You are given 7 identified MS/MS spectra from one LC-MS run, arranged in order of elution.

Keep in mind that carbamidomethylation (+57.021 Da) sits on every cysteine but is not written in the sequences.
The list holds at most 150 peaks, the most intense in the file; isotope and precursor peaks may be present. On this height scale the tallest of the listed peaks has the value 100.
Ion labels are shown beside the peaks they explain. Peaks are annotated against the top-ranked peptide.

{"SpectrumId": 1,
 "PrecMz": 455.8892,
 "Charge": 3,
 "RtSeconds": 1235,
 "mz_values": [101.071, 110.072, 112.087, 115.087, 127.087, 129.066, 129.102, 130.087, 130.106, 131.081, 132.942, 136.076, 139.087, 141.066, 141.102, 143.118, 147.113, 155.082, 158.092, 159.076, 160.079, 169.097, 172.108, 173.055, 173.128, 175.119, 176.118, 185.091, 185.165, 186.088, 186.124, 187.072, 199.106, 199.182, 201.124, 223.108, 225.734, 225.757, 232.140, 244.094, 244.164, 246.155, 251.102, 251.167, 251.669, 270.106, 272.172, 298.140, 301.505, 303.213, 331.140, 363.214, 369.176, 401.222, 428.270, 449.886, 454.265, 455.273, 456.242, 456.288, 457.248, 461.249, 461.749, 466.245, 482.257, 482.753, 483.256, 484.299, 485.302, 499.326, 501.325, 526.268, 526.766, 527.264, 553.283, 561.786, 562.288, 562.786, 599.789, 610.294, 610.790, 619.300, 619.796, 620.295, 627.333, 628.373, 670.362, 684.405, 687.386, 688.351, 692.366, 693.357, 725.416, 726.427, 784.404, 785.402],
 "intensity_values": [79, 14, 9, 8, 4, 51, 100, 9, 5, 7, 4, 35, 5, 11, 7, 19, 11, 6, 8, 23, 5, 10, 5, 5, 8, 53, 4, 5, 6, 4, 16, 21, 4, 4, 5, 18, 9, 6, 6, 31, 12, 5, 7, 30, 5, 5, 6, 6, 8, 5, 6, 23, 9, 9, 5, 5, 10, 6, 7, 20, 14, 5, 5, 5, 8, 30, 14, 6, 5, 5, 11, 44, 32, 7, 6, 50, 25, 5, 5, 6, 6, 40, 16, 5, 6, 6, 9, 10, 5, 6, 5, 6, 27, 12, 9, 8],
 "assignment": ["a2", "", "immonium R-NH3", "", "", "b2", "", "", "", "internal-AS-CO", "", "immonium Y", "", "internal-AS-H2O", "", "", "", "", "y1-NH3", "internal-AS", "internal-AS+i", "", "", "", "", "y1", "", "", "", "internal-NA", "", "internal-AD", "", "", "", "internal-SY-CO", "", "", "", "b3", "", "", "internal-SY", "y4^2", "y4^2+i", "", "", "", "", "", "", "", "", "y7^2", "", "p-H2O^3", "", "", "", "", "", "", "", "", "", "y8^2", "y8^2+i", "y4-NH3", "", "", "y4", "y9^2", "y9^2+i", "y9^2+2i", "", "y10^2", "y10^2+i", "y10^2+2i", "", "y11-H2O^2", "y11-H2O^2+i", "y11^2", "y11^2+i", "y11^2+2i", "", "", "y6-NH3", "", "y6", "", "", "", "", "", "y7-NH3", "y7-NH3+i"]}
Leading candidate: GADASYNADVARR (prob. 0.99)
Modified residues: none
Residues whose order the peaks leave open: G1-A2, A8-D9, V10-R12

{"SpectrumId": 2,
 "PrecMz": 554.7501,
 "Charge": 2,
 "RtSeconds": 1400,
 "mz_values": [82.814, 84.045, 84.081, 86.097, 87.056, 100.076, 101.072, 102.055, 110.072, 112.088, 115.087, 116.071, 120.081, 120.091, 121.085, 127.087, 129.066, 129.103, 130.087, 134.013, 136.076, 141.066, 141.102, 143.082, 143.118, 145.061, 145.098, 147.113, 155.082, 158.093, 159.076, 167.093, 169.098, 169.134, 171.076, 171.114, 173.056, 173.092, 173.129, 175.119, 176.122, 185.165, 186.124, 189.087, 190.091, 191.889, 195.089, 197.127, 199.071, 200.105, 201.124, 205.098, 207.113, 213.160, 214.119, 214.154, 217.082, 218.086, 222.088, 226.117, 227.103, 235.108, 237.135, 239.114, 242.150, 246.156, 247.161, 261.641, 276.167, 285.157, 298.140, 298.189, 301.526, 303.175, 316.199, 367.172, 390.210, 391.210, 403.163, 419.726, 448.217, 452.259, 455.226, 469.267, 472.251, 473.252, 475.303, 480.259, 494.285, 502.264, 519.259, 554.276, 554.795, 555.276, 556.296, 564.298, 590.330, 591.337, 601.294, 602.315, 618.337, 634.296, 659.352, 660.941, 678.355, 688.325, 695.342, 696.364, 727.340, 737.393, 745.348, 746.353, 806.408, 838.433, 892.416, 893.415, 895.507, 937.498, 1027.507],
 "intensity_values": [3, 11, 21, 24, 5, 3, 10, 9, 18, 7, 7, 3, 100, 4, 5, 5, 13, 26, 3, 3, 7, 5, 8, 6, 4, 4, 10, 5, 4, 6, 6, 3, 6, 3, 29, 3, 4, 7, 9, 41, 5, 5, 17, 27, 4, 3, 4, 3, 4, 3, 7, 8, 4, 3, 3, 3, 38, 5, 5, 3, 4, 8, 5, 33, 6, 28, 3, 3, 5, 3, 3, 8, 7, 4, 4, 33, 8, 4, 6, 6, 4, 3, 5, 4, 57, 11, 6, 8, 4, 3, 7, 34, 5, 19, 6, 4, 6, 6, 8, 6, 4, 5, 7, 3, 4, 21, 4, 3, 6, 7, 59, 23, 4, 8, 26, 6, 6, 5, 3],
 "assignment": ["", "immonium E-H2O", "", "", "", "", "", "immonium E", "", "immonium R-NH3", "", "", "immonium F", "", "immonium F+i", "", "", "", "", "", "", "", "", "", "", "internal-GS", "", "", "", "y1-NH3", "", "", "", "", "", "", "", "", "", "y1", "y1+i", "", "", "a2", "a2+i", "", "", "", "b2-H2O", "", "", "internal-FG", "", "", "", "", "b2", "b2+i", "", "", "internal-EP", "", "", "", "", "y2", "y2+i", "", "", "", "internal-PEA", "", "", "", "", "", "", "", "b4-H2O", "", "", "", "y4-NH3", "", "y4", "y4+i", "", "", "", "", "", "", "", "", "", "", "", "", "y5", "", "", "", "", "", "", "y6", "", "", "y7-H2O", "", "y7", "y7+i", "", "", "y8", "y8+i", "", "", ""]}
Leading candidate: TDFGSEPEAR (prob. 0.99)
Modified residues: none
Residues whose order the peaks leave open: T1-D2, P7-E8

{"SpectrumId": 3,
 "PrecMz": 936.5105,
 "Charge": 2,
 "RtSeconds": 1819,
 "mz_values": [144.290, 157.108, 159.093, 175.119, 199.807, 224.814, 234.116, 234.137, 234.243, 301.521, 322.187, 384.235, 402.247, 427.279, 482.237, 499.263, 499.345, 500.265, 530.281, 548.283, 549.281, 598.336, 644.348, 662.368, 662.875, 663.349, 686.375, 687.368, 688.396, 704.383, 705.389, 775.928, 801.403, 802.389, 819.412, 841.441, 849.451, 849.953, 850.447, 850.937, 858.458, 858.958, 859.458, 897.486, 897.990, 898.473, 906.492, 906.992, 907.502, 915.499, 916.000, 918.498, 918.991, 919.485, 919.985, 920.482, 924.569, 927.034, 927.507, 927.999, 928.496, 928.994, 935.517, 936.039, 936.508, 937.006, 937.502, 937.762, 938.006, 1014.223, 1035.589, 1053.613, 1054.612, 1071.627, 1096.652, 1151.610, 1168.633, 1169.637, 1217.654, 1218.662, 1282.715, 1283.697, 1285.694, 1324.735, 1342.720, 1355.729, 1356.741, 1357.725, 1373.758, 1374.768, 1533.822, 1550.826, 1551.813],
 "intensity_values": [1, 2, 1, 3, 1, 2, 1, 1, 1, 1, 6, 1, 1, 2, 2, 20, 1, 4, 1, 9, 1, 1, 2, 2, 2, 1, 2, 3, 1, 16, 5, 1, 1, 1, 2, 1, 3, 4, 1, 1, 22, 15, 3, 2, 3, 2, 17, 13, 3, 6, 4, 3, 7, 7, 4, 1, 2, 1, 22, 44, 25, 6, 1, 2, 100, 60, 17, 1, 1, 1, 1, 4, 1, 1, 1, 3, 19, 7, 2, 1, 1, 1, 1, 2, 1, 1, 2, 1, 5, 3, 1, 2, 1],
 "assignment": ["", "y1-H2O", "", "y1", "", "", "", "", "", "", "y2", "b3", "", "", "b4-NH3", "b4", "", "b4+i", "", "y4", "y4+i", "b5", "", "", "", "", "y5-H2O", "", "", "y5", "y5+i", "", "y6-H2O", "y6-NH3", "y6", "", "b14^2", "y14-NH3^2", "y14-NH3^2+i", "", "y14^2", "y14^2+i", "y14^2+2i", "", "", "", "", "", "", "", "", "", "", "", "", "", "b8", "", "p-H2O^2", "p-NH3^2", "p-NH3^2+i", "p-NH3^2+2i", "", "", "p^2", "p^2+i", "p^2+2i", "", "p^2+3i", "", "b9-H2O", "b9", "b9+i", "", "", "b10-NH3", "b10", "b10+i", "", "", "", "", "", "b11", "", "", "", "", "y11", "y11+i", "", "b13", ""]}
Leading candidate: RLNDVVVKEDRPEFR (prob. 0.99)
Modified residues: none
Residues whose order the peaks leave open: L2-N3, V6-K8, P12-E13

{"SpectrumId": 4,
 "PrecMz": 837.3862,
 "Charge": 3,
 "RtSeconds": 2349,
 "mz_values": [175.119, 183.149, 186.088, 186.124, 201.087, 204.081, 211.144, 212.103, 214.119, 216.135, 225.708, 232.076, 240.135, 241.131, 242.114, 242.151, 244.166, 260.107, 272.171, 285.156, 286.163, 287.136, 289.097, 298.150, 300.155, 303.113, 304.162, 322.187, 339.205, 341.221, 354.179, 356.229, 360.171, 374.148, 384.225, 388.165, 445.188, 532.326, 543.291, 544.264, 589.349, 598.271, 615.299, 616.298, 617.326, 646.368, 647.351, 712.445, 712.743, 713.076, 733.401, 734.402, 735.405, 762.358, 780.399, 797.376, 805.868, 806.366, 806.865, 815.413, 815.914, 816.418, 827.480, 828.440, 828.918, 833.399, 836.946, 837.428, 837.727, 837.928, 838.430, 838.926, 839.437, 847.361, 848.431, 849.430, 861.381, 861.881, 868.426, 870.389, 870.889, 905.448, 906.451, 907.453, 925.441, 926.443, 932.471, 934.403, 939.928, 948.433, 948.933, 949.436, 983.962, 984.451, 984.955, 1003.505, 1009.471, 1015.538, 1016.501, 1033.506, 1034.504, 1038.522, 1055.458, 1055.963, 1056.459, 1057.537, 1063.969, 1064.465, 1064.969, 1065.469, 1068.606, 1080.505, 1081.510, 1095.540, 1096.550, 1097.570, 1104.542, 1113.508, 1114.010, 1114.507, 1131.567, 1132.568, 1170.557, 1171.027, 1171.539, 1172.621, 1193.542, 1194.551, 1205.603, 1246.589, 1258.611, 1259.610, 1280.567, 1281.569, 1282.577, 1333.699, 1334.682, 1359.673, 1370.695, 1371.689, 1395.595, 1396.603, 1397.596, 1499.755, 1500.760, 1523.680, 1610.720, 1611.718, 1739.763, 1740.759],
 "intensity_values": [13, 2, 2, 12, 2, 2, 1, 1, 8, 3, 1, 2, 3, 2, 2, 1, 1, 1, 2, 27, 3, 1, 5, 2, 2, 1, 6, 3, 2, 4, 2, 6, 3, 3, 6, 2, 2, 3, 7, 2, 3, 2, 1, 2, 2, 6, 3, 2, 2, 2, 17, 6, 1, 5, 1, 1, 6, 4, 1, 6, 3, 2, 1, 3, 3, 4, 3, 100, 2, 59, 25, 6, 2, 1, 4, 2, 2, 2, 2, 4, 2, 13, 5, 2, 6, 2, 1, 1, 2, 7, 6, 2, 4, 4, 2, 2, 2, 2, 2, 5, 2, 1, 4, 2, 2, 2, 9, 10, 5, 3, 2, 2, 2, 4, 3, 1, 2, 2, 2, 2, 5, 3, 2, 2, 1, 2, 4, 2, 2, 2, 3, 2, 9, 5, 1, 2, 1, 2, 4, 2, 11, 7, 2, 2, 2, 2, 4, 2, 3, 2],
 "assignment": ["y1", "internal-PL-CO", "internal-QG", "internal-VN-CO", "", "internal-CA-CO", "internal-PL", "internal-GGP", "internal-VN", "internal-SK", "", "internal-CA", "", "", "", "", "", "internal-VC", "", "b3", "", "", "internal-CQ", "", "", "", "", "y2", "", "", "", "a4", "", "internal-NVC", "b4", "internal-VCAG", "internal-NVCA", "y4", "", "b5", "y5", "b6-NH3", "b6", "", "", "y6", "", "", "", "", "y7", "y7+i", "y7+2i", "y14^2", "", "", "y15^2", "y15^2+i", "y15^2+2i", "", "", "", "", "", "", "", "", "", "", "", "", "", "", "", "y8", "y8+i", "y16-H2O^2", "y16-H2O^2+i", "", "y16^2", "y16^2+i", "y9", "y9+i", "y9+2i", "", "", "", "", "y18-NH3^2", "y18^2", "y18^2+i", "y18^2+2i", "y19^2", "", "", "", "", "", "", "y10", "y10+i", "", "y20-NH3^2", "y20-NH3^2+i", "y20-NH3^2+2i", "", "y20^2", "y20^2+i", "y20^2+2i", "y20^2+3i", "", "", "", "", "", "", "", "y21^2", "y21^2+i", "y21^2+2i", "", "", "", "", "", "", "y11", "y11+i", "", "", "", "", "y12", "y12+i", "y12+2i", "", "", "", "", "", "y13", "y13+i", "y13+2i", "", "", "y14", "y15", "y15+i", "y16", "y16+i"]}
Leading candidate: AVNVCAGVESKDSCQGDSGGPLFR (prob. 0.99)
Modified residues: only the fixed ones
Residues whose order the peaks leave open: A1-N3, G7-V8, P21-L22

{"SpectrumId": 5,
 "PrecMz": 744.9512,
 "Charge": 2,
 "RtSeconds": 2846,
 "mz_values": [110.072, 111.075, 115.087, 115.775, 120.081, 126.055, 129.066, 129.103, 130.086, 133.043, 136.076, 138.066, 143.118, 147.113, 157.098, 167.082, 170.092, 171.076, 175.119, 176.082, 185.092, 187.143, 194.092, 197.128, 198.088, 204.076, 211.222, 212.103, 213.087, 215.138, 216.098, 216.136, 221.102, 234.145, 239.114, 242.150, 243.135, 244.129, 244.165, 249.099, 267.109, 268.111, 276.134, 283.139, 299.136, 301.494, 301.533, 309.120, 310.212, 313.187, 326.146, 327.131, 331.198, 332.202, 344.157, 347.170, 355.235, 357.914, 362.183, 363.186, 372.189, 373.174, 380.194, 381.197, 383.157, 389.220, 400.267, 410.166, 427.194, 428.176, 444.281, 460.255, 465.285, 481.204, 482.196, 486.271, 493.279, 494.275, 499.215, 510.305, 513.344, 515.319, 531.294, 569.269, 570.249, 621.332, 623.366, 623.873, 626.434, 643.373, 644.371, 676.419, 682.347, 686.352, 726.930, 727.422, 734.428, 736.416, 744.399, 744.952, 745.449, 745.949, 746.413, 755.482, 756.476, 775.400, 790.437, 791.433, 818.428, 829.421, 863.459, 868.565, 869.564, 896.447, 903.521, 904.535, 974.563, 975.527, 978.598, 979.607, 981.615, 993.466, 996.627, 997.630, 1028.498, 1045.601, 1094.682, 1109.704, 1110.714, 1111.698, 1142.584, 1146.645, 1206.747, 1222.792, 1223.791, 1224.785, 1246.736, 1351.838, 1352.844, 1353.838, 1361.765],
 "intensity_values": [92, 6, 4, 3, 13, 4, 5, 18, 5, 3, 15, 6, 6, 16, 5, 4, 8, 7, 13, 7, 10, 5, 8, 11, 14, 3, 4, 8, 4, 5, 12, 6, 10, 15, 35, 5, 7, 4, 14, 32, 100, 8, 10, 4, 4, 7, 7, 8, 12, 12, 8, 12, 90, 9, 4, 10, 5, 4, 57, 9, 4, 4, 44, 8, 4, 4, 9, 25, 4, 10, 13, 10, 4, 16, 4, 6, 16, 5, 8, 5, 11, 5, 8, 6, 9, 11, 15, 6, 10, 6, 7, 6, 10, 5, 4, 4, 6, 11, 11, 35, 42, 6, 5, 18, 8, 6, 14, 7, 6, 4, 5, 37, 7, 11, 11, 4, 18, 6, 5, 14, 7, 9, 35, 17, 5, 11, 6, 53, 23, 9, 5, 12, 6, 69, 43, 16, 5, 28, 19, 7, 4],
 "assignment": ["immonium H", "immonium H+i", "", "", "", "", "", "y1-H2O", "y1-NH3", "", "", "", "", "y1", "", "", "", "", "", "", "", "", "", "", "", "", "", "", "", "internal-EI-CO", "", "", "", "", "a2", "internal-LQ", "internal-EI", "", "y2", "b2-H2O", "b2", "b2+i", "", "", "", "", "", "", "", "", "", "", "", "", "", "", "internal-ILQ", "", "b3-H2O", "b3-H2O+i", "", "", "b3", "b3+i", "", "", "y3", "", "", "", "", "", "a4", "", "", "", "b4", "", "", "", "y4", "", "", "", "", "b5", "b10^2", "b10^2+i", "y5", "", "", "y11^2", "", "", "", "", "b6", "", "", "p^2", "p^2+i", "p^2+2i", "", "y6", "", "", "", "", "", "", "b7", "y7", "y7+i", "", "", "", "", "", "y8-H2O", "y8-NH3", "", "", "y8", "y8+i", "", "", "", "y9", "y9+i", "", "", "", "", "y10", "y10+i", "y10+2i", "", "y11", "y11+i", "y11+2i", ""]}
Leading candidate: HEILQLELLRPK (prob. 0.99)
Modified residues: none
Residues whose order the peaks leave open: none
Further peaks fit a co-eluting peptide: QSQTAALFQALPSK [z=2] - b2 216.10, y2 234.15, y3 331.20, b3 344.16, y4 444.28, y5 515.32, y6 643.37, y9 974.56, y10 1045.60, y11 1146.65

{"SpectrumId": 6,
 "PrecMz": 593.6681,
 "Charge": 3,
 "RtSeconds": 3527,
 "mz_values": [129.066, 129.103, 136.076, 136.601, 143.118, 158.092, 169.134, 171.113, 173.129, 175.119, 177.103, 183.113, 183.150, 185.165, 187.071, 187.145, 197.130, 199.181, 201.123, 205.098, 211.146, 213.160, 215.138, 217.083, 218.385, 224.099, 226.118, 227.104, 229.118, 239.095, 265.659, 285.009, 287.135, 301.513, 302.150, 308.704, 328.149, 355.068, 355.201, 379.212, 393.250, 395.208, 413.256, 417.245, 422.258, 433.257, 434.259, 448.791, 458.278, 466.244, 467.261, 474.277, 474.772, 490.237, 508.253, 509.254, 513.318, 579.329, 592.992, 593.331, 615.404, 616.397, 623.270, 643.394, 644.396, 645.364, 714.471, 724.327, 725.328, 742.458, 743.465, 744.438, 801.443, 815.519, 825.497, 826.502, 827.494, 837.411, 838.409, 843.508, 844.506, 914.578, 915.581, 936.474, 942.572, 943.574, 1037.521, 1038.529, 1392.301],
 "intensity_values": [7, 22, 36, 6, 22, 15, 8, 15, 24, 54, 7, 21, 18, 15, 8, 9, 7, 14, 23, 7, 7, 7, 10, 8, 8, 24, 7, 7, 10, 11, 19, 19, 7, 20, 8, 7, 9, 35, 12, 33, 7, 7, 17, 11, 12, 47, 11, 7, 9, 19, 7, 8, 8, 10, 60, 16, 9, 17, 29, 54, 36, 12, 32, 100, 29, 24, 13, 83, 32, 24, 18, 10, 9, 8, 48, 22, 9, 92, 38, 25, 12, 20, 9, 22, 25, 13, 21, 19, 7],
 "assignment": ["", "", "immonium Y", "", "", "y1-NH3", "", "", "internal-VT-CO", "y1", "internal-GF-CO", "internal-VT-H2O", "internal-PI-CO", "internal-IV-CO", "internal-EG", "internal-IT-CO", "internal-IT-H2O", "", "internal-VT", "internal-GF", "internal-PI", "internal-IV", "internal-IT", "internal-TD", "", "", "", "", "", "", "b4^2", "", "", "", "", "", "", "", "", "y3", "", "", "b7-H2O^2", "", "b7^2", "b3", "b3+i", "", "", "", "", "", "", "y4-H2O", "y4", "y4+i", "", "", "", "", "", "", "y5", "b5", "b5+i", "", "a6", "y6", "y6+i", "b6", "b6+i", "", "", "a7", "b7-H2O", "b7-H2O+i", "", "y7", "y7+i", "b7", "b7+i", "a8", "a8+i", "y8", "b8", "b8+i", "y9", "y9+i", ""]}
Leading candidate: RIYPIVTVITDEGFR (prob. 0.99)
Modified residues: none
Residues whose order the peaks leave open: R1-Y3, G13-F14

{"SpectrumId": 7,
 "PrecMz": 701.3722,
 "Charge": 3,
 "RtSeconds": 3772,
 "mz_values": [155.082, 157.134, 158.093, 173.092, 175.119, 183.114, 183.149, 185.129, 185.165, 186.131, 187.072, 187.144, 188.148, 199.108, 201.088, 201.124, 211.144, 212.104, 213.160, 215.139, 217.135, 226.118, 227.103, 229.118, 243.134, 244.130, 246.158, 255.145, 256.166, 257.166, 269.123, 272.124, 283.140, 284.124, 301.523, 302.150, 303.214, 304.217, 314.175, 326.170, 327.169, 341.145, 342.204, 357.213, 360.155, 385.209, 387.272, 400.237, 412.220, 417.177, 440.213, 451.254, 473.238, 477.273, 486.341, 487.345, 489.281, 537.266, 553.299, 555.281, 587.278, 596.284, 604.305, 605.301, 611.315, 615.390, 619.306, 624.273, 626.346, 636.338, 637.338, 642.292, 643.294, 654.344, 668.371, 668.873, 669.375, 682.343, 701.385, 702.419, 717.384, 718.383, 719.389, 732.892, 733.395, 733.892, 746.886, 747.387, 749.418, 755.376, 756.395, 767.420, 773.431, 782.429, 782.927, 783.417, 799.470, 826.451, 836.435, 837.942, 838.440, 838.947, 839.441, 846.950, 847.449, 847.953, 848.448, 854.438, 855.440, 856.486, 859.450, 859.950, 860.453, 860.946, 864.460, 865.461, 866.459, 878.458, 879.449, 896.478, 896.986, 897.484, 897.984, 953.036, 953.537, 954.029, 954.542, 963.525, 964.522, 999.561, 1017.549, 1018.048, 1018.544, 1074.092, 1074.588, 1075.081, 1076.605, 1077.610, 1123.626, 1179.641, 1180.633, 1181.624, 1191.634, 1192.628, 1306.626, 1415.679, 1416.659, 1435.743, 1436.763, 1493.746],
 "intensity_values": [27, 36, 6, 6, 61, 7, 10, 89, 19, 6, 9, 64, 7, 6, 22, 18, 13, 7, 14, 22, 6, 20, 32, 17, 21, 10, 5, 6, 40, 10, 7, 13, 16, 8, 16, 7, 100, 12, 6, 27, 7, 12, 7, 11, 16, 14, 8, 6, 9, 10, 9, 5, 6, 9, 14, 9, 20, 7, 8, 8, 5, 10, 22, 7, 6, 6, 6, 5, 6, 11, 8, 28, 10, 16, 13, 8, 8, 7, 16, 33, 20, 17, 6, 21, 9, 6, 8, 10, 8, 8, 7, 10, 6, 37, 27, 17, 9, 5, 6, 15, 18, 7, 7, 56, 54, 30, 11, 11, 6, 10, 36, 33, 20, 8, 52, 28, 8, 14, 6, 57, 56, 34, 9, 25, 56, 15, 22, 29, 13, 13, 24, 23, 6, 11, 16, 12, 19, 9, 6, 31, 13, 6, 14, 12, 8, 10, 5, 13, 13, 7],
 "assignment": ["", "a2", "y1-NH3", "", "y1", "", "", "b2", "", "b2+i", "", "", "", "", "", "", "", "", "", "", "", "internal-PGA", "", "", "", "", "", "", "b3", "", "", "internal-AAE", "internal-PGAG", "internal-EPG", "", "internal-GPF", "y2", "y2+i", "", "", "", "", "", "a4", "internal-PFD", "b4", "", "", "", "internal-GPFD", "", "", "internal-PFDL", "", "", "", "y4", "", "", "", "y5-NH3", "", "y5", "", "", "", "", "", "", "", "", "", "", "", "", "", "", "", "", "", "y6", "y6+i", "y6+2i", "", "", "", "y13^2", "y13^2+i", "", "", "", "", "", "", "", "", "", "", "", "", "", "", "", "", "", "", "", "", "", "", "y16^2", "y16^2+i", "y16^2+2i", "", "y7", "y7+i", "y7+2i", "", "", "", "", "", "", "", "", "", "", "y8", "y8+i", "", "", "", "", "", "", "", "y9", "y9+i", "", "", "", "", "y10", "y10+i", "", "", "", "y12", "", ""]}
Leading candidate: IAAEPGAGPFDLVFIDADKR (prob. 0.99)
Modified residues: none
Residues whose order the peaks leave open: I1-A2, P5-A7, P9-F10, A17-D18

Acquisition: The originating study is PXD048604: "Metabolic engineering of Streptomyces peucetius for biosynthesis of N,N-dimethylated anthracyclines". This one is from Streptomyces peucetius subsp. caesius. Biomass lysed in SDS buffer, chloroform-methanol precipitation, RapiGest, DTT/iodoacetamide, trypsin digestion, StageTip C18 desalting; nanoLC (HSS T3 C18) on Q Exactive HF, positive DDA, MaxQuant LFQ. Protease for the digest: trypsin. Acquisition: HCD on Q Exactive HF.